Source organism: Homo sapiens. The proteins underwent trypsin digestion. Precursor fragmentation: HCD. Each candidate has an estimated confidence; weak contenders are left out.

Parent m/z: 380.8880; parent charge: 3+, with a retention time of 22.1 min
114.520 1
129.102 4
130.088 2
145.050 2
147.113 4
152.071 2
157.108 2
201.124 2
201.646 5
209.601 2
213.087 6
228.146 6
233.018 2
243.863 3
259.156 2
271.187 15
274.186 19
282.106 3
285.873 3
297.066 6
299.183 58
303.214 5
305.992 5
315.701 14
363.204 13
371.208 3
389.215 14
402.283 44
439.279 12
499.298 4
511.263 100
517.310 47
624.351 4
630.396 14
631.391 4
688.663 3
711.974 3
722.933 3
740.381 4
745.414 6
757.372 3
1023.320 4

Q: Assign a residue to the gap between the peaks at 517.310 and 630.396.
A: Here the gap is 113.086, a match for leucine or isoleucine (L/I) with its residue mass of 113.084.

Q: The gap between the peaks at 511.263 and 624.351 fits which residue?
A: The residue matching the gap of 113.088 is leucine or isoleucine (L/I), residue mass 113.084.

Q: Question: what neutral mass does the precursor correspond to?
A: The value is 1139.642 Da, the product of (m/z − 1.00728) and 3.

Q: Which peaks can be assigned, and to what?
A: y1 147.113, y2 303.214, y3 402.283, y3(2+) 201.646, y4 517.310, y4(2+) 259.156, y5 630.396, y5(2+) 315.701, y6 745.414, b2 228.146, b3 299.183, b5 511.263, b6 624.351, y1-18 129.102, y1-17 130.088, y4-18 499.298, a3 271.187, internal PD 213.087

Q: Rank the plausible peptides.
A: RAAPDLDVRK (firm)

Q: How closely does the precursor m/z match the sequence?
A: The calculated value is m/z 380.8876, and the resulting error is +0.9 ppm.

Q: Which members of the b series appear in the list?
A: b2, b3, b5 and b6.

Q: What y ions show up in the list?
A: y1, y2, y3, y4, y5 and y6.

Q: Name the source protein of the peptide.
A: Oxytocin-neurophysin 1 (OXT, P01178), residues 31 to 40.